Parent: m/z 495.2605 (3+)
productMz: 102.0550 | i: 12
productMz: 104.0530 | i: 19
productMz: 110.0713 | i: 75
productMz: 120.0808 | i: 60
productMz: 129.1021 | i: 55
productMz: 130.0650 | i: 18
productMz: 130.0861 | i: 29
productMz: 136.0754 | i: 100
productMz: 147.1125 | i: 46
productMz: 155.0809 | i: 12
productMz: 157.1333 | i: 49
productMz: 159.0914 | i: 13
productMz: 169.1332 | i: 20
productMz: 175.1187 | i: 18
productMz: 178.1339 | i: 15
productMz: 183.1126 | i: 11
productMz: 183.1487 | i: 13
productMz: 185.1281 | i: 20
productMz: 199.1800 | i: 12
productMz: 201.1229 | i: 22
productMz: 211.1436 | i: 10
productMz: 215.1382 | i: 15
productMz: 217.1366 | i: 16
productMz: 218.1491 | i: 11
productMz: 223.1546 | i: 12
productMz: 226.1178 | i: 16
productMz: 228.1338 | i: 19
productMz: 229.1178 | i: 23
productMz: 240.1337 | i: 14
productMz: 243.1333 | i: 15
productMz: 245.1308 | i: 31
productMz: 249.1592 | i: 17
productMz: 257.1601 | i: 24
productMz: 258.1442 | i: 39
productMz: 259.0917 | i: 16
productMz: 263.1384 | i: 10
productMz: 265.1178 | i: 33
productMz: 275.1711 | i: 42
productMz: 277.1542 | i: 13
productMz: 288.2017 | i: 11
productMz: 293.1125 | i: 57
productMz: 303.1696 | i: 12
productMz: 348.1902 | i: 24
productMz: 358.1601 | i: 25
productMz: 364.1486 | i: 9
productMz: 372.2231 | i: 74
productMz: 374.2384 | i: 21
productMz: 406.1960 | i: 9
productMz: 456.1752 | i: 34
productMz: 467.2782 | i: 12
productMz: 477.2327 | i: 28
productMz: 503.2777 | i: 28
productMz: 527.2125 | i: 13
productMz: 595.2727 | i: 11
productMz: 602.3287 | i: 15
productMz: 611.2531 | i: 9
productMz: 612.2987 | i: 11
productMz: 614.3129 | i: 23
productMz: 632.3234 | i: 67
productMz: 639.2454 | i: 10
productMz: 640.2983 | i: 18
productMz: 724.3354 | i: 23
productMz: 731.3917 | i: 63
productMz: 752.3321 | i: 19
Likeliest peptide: ALYEYIVEEVQK
Chance of being right: 0.99
PTMs: none
Monoisotopic mass: 1482.7606 Da
Mass error: -0.6 ppm
Intensity explained: 47%
Residues the ladder does not order: A1-L2
Peak assignments:
productMz: 102.0550 | i: 12 | label: immonium E
productMz: 104.0530 | i: 19 | label: unknown
productMz: 110.0713 | i: 75 | label: unknown
productMz: 120.0808 | i: 60 | label: unknown
productMz: 129.1021 | i: 55 | label: y1-H2O
productMz: 130.0650 | i: 18 | label: unknown
productMz: 130.0861 | i: 29 | label: y1-NH3
productMz: 136.0754 | i: 100 | label: immonium Y
productMz: 147.1125 | i: 46 | label: y1
productMz: 155.0809 | i: 12 | label: unknown
productMz: 157.1333 | i: 49 | label: a2
productMz: 159.0914 | i: 13 | label: unknown
productMz: 169.1332 | i: 20 | label: unknown
productMz: 175.1187 | i: 18 | label: unknown
productMz: 178.1339 | i: 15 | label: unknown
productMz: 183.1126 | i: 11 | label: unknown
productMz: 183.1487 | i: 13 | label: unknown
productMz: 185.1281 | i: 20 | label: b2
productMz: 199.1800 | i: 12 | label: unknown
productMz: 201.1229 | i: 22 | label: unknown
productMz: 211.1436 | i: 10 | label: unknown
productMz: 215.1382 | i: 15 | label: unknown
productMz: 217.1366 | i: 16 | label: unknown
productMz: 218.1491 | i: 11 | label: unknown
productMz: 223.1546 | i: 12 | label: unknown
productMz: 226.1178 | i: 16 | label: unknown
productMz: 228.1338 | i: 19 | label: unknown
productMz: 229.1178 | i: 23 | label: unknown
productMz: 240.1337 | i: 14 | label: unknown
productMz: 243.1333 | i: 15 | label: unknown
productMz: 245.1308 | i: 31 | label: unknown
productMz: 249.1592 | i: 17 | label: unknown
productMz: 257.1601 | i: 24 | label: y2-H2O
productMz: 258.1442 | i: 39 | label: y2-NH3
productMz: 259.0917 | i: 16 | label: unknown
productMz: 263.1384 | i: 10 | label: unknown
productMz: 265.1178 | i: 33 | label: unknown
productMz: 275.1711 | i: 42 | label: y2
productMz: 277.1542 | i: 13 | label: unknown
productMz: 288.2017 | i: 11 | label: unknown
productMz: 293.1125 | i: 57 | label: unknown
productMz: 303.1696 | i: 12 | label: unknown
productMz: 348.1902 | i: 24 | label: b3
productMz: 358.1601 | i: 25 | label: int. VEE
productMz: 364.1486 | i: 9 | label: unknown
productMz: 372.2231 | i: 74 | label: unknown
productMz: 374.2384 | i: 21 | label: y3
productMz: 406.1960 | i: 9 | label: int. LYE
productMz: 456.1752 | i: 34 | label: int. YEY
productMz: 467.2782 | i: 12 | label: unknown
productMz: 477.2327 | i: 28 | label: b4
productMz: 503.2777 | i: 28 | label: y4
productMz: 527.2125 | i: 13 | label: unknown
productMz: 595.2727 | i: 11 | label: unknown
productMz: 602.3287 | i: 15 | label: unknown
productMz: 611.2531 | i: 9 | label: unknown
productMz: 612.2987 | i: 11 | label: a5
productMz: 614.3129 | i: 23 | label: y5-H2O
productMz: 632.3234 | i: 67 | label: y5
productMz: 639.2454 | i: 10 | label: unknown
productMz: 640.2983 | i: 18 | label: b5
productMz: 724.3354 | i: 23 | label: unknown
productMz: 731.3917 | i: 63 | label: y6
productMz: 752.3321 | i: 19 | label: unknown

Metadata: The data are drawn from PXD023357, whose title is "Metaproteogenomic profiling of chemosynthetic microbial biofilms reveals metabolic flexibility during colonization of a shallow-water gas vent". Recorded for this sample: organism: microbial mat metagenome (Epsilon- and Gammaproteobacteria); material: filamentous microbial biofilm; setting: shallow-water marine gas vent, about 3 m depth; extract: total protein, Laemmli buffer and urea, in-gel trypsin digest; method: label-free nanoLC-MS/MS, C18, Q Exactive HF, data-dependent acquisition. Proteins were proteolysed with trypsin.